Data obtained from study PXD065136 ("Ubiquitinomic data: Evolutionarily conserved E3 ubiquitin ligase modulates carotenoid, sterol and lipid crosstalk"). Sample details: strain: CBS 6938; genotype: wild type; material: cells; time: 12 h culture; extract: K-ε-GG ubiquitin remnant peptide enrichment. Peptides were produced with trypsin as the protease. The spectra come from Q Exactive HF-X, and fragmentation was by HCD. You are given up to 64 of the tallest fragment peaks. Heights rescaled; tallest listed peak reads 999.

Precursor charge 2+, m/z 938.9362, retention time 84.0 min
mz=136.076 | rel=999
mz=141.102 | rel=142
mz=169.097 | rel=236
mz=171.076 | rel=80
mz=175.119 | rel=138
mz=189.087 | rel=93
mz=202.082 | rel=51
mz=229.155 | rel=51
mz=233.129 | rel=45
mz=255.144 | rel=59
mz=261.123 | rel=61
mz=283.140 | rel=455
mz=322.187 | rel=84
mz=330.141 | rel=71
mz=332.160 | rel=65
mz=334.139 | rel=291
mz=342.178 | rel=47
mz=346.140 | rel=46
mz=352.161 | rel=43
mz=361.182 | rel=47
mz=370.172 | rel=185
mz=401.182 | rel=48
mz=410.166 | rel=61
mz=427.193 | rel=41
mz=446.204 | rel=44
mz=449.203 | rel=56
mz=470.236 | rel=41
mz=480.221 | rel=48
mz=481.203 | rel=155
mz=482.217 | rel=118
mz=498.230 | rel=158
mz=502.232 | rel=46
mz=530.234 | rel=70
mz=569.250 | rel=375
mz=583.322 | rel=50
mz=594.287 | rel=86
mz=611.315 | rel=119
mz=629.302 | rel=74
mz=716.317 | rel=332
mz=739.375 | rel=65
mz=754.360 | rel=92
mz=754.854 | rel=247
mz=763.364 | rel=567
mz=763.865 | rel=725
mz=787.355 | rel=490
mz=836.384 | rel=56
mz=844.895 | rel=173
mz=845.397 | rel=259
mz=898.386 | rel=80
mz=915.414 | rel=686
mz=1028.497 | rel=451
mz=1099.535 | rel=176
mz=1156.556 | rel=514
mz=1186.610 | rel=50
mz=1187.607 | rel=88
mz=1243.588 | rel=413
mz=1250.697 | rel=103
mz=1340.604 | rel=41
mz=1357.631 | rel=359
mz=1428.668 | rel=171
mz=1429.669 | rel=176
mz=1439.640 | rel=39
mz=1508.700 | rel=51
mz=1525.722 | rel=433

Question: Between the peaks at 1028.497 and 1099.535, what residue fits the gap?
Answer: A residue mass of 71.037, that of alanine (A), matches the observed gap of 71.038.

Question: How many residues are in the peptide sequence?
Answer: 17 residues.

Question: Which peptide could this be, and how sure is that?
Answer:
- STYPANSGAIQAFSC[Carbamidomethyl]FR (confidence 99%)

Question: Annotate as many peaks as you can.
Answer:
136.076: imm Y
141.102: internal-PA-CO
169.097: internal-PA
171.076: b2-H2O
175.119: y1
189.087: b2
202.082: internal-NS
233.129: internal-YP-CO
261.123: internal-YP
283.140: internal-PAN
322.187: y2
330.141: internal-ANSG
332.160: internal-YPA
334.139: b3-H2O
370.172: internal-PANS
427.193: internal-PANSG
446.204: internal-YPAN
449.203: b4
482.217: y3
498.230: internal-PANSGA
502.232: b5-H2O
569.250: y4
716.317: y5
754.360: y14-H2O²⁺
754.854: y14-NH3²⁺
763.364: y14²⁺
763.865: y14²⁺ iso1
787.355: y6
836.384: y15-NH3²⁺
844.895: y15²⁺
845.397: y15²⁺ iso1
898.386: y7-NH3
915.414: y7
1028.497: y8
1099.535: y9
1156.556: y10
1243.588: y11
1340.604: y12-NH3
1357.631: y12
1428.668: y13
1429.669: y13 iso1
1508.700: y14-NH3
1525.722: y14

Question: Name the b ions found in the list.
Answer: b2 and b4.

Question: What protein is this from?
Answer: Allantoicase (A0A0F7SUX7), residues 425 to 441.